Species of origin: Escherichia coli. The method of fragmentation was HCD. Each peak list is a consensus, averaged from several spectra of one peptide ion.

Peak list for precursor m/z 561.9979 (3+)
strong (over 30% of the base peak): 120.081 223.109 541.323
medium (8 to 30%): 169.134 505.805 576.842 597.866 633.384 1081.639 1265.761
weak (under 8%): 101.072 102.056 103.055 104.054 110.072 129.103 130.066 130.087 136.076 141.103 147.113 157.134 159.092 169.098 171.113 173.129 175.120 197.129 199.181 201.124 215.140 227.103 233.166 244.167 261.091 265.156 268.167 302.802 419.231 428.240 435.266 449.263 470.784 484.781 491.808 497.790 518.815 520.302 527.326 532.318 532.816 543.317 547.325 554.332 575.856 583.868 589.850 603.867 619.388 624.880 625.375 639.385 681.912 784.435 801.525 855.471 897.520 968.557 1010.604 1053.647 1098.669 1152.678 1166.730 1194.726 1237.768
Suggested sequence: KQLREELLAIAPVFG
Certainty: 99%
Elemental formula: C78H130N20O21
Monoisotopic mass: 1682.9719 Da
Intensity explained: 73%
Bonds covered: 8 of 14
Organism: Escherichia coli
Order not shown by the fragments: K1-E6, F14-G15
Explained peaks: 101.07 -> Imm-Q; 102.06 -> Imm-E; 120.08 -> b2-H2O 2+; 141.10 -> int. AP-CO; 169.10 -> int. AP; 169.13 -> int. PV-CO; 197.13 -> int. PV; 223.11 -> y2; 268.17 -> int. APV; 419.23 -> y4; 449.26 -> b7 2+; 505.81 -> b8 2+; 532.32 -> b9-H2O 2+; 532.82 -> b9-NH3 2+; 541.32 -> b9 2+; 597.87 -> b10 2+; 633.38 -> b11 2+; 681.91 -> b12 2+; 784.44 -> b6; 897.52 -> b7; 1010.60 -> b8; 1053.65 -> a9; 1081.64 -> b9; 1166.73 -> a10; 1194.73 -> b10; 1237.77 -> a11; 1265.76 -> b11